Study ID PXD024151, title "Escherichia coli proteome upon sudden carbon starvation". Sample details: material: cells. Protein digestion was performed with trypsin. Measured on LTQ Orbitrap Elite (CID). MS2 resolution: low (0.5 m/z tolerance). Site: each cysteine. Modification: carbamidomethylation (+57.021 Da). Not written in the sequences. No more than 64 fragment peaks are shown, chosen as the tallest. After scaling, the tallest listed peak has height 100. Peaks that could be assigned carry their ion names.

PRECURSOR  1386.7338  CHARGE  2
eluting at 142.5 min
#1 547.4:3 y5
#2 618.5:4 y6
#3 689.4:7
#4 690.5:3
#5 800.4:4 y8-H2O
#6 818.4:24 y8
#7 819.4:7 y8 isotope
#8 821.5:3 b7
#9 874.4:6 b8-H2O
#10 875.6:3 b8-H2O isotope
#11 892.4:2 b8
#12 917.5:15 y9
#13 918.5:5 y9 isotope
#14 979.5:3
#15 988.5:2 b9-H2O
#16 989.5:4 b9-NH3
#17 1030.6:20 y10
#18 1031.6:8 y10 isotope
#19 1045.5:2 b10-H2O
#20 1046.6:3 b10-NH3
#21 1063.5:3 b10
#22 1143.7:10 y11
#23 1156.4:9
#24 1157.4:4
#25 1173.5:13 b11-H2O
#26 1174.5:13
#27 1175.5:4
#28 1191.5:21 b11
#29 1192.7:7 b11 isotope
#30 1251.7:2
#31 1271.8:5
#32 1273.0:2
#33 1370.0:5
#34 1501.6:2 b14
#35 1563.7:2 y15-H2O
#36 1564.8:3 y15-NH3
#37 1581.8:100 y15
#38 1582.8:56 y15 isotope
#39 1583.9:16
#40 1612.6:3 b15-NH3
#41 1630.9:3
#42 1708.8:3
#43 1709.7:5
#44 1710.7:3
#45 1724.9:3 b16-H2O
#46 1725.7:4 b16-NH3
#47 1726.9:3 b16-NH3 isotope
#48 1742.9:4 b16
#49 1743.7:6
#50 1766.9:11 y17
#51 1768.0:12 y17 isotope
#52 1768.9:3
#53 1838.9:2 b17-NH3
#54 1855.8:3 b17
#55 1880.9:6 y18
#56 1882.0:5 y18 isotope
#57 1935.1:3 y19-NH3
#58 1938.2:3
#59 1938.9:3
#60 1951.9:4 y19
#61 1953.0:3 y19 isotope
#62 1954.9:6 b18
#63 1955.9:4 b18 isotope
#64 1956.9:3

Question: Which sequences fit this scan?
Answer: LVTYQTDANGQPVNQILVEAATDIAK - 99%

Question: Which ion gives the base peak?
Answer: The ion y15 gives the peak at m/z 1581.8; it corresponds to the last 15 residues (PVNQILVEAATDIAK), charge 1+.

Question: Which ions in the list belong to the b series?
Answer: b7, b8, b10, b11, b14, b16, b17 and b18.

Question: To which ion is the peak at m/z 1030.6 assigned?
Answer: m/z: 1030.6 | Ion: y10 | Description: the last 10 residues (LVEAATDIAK), charge 1+